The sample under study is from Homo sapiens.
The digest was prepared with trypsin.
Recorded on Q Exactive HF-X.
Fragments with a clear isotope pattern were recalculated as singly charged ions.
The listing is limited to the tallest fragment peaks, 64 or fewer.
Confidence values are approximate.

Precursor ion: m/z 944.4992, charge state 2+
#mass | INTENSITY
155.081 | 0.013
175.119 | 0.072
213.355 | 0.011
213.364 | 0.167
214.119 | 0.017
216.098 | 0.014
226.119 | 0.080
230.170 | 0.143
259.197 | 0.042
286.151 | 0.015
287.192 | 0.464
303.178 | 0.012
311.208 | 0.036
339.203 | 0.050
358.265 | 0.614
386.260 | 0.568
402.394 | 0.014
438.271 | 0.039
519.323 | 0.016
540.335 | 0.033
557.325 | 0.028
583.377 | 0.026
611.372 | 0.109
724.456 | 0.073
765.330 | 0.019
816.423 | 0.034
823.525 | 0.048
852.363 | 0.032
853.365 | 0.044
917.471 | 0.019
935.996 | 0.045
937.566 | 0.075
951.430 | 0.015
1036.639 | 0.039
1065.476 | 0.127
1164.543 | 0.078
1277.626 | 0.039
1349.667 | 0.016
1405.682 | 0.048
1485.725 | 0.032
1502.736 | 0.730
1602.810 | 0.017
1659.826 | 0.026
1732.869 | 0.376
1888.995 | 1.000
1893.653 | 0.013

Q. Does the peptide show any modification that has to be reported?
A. Yes. Modification entry: a TMT 6/10/11-plex tag on the N-terminus and carbamidomethylation on C13.

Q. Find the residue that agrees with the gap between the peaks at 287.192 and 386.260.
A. The residue matching the gap of 99.068 is valine (V), residue mass 99.068.

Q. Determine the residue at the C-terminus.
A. Arginine (R).

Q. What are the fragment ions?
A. 155.081 int(PG) | 175.119 y1 | 214.119 int(VN) | 216.098 int(SQ) | 226.119 int(PGA) | 230.170 tag ion | 259.197 a1 | 286.151 y2-17 | 287.192 b1 | 303.178 y2 | 339.203 int(PGAI) | 358.265 a2 | 386.260 b2 | 438.271 int(PGAIV) | 540.335 b4 | 583.377 a5 | 611.372 b5 | 724.456 b6 | 765.330 y6 | 823.525 b7 | 852.363 y7 | 937.566 b8 | 951.430 y8 | 1036.639 b9 | 1065.476 y9 | 1164.543 y10 | 1277.626 y11 | 1405.682 y13 | 1502.736 y14

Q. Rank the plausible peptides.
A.
#1 (+229.16)-GVPGAIVNVSSQC(+57.02)SQR (0.99)

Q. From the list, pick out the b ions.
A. b1, b2, b4, b5, b6, b7, b8 and b9.

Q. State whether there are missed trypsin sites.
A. Missed sites: 0.

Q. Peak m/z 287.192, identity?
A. Ion b1 is the peak at m/z 287.192: the first residue (G), charge 1+.